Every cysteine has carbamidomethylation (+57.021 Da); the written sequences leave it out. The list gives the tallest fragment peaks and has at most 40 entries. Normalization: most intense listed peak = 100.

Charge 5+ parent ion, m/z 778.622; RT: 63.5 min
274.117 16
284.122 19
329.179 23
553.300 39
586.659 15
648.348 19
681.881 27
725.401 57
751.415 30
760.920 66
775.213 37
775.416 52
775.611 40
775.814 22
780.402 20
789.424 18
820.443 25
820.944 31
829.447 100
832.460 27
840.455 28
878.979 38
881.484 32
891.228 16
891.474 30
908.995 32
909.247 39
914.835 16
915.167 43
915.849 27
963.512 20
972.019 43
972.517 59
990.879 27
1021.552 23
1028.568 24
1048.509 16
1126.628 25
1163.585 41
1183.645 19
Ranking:
1. EKAGFSWIEVTFKNPLVWVHASPEHVVVTRNRR (90%)
Modified residues: none
Molecular formula: C179H274N52O46
Monoisotopic mass: 3888.0700 Da
Intensity explained: 75%
Protein match: Inter-alpha-trypsin inhibitor heavy chain H4 (ITIH4, Q14624)
Protein positions: 776-808
Protein's organism: Homo sapiens
Neutral mass: 3888.074 Da
Residues the ladder does not order: E1-A3, G4-W7, T11-K13, P15-L16, P23-R33
Identified fragments: 681.881 [y11^2], 725.401 [y12^2], 760.920 [y13^2], 829.447 [y14^2], 553.300 [y14^3], 878.979 [y15^2], 972.019 [y16^2], 648.348 [y16^3], 1021.552 [y17^2], 1126.628 [y19^2], 751.415 [y19^3], 1183.645 [y20^2], 789.424 [y20^3], 914.835 [y23^3], 990.879 [y25^3], 1028.568 [y26^3], 329.179 [b3], 1048.509 [b9], 820.443 [y14-H2O^2], 820.944 [y14-NH3^2], 963.512 [y16-NH3^2], 775.213 [precursor-NH3^5], 274.117 [int. SW], 775.416 [precursor-NH3^5 iso1], 775.611 [precursor-NH3^5 iso2], 775.814 [precursor-NH3^5 iso3], 915.167 [y23^3 iso1], 972.517 [y16^2 iso1]

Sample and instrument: Origin (species): Homo sapiens. Sample details: material: urine; method: MStern blot, Q Exactive, 75 min gradient, DDA. The protease here was trypsin. Fragmented by HCD.